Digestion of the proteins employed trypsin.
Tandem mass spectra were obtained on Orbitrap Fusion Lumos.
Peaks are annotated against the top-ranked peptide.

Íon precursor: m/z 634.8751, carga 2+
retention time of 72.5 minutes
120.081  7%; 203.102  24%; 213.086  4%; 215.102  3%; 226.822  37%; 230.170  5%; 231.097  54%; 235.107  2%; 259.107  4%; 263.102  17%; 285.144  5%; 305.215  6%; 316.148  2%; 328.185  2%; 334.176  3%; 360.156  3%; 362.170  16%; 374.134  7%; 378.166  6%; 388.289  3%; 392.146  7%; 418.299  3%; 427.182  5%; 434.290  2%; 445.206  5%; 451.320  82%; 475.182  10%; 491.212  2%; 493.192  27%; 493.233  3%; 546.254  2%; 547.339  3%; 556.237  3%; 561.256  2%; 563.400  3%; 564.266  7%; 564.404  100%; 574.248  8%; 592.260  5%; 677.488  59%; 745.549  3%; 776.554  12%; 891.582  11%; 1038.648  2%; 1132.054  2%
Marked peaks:
mz,ion
451.320,y1 +K[TMTpro]
564.404,y2 +L
677.488,y3 +I
776.554,y4 +V
891.582,y5 +D
1038.648,y6 +F
231.097,b2 +TE
378.166,b3 +F
493.192,b4 +D
592.260,b5 +V
434.290,y1-NH3
213.086,b2-H2O
360.156,b3-H2O
475.182,b4-H2O
574.248,b5-H2O
203.102,a2
564.266,a5
215.102,int. DV
235.107,int. FD-CO
263.102,int. FD
328.185,int. DVI
362.170,int. FDV
374.134,int. EFD-H2O
392.146,int. EFD
491.212,int. EFDV
120.081,imm. F
305.215,whole tag
Best match: TEFDVILK[TMTpro]
How sure: 0.99
Alternatives: none
Modifications: a TMTpro tag on K8
Elemental formula: C53[13C]7H98N10[15N]2O17
Explained intensity: 84%
Bonds covered: 6 of 7
Observed mass: 1267.736 Da
Residues whose order the peaks leave open: T1-E2